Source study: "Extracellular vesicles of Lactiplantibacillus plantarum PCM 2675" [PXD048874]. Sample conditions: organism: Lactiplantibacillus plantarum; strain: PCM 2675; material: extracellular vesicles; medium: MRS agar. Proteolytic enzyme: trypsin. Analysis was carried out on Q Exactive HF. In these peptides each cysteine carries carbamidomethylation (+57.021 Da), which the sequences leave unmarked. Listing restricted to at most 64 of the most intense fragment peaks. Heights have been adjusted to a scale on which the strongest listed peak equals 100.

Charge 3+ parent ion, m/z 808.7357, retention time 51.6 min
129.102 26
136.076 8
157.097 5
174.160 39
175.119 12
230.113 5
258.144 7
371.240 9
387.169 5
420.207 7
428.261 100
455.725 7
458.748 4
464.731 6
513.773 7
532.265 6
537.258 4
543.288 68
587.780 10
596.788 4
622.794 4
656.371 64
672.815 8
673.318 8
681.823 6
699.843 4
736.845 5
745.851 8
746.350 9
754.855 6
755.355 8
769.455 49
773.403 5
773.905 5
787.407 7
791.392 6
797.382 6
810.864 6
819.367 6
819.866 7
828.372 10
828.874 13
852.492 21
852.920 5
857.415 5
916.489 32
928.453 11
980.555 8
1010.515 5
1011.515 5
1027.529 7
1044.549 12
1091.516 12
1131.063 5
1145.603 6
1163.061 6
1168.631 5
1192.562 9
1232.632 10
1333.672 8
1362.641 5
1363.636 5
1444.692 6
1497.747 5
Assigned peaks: y1 = 175.119, y3 = 371.240, y4 = 428.261, y5 = 543.288, y6 = 656.371, y7 = 769.455, y8 = 916.489, y8++ = 458.748, y9 = 1044.549, y10 = 1145.603, y11 = 1232.632, y12 = 1333.672, y15++ = 852.920, y18++ = 1010.515, y21++ = 1163.061, b2 = 157.097, b3 = 258.144, b8 = 857.415, b9 = 928.453, b9++ = 464.731, b10 = 1091.516, b11 = 1192.562, b11++ = 596.788, b14++ = 754.855, b15++ = 828.372, y8-CH4SO = 852.492, y9-CH4SO = 980.555, y9-NH3 = 1027.529, y9-H2O++ = 513.773, y11-CH4SO = 1168.631, y21-CH4SO++ = 1131.063, b4-H2O = 387.169, b8-H2O++ = 420.207, b9-H2O++ = 455.725, b10-H2O++ = 537.258, b11-H2O++ = 587.780, b13-H2O = 1362.641, b13-H2O++ = 681.823, b14-H2O++ = 745.851, b15-H2O++ = 819.367, b15-NH3++ = 819.866, a2 = 129.102, int(TQ) = 230.113, Y immonium = 136.076, b14-H2O++ 13C = 746.350, b14++ 13C = 755.355, b15++ 13C = 828.874, b13-H2O 13C = 1363.636
Call: VGTM(ox)TTIHAYTSTQM(ox)LLDGPVR
Reliability: very high
Runners-up: none
Precursor mass error: +1.1 ppm | Cleavages seen: 18 of 21 | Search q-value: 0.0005 | Protein match: Glyceraldehyde-3-phosphate dehydrogenase (gap, A0A241RMA5) | Protein positions: 176-197 | Residues whose order the peaks leave open: T5-I7, P20-V21